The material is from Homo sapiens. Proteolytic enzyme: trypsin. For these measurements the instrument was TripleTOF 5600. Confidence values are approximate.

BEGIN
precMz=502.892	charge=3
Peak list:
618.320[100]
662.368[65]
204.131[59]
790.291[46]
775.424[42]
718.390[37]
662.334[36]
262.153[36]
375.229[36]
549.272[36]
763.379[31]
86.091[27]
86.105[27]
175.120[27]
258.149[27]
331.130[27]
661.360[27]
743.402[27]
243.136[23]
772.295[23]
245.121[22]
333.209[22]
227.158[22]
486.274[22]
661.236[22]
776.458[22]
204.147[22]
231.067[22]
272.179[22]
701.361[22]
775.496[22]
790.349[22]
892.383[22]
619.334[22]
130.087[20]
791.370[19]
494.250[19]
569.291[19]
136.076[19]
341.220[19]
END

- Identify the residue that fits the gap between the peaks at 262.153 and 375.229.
  The gap amounts to 113.076; the matching residue is leucine or isoleucine (L/I) at residue mass 113.084.

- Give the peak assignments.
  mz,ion
175.120,y1
262.153,y2
375.229,y3
618.320,y5
331.130,b3
661.236,b6
790.291,b7
245.121,y2-NH3
486.274,y4-H2O

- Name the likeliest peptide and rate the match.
  SQDQDSEVNELSR, very high, 99%

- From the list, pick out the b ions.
  b3, b6 and b7.

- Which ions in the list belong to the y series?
  y1, y2, y3 and y5.